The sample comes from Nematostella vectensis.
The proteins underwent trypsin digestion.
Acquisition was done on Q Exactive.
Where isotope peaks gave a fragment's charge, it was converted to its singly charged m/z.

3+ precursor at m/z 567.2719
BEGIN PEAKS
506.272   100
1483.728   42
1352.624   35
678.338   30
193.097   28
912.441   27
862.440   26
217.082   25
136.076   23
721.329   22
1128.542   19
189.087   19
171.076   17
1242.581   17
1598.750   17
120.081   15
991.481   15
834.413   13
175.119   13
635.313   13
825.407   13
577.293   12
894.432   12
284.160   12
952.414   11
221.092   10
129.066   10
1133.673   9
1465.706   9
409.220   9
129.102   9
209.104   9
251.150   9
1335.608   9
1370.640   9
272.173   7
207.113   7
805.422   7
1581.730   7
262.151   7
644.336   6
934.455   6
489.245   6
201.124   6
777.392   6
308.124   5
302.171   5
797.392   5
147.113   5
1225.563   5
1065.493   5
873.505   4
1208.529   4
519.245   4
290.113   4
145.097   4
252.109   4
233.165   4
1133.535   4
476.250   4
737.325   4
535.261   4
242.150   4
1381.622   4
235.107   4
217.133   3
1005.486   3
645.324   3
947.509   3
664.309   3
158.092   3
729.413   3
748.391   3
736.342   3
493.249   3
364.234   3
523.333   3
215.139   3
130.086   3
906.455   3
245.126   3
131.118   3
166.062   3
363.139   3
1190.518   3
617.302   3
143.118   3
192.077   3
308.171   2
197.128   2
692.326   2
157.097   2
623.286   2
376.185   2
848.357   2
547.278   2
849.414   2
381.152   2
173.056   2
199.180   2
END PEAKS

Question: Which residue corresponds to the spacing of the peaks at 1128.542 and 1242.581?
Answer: That is a gap of 114.039, so it matches asparagine (N) (residue mass 114.043).

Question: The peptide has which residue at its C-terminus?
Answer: Residue: arginine (R).

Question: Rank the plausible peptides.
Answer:
#1 TDIQNHEGGLEPFSR (prob. 0.99)

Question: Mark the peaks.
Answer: 120.081 immonium F, 158.092 y1-NH3+, 175.119 y1+, 189.087 a2+, 207.113 int. FS-CO, 217.082 b2+, 235.107 int. FS, 242.150 int. IQ, 245.126 y2-NH3+, 252.109 int. NH, 262.151 y2+, 302.171 a3+, 363.139 int. NHE-H2O, 381.152 int. NHE, 409.220 y3+, 489.245 y4-NH3+, 493.249 int. IQNH, 506.272 y4+, 617.302 y5-H2O+, 635.313 y5+, 748.391 y6+, 805.422 y7+, 862.440 y8+, 952.414 b9+, 991.481 y9+, 1065.493 b10+, 1128.542 y10+, 1225.563 y11-NH3+, 1242.581 y11+, 1352.624 y12-H2O+, 1370.640 y12+, 1465.706 y13-H2O+, 1483.728 y13+, 1581.730 y14-NH3+, 1598.750 y14+

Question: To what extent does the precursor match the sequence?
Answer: The computed m/z is 567.2727; the error is therefore -1.3 ppm.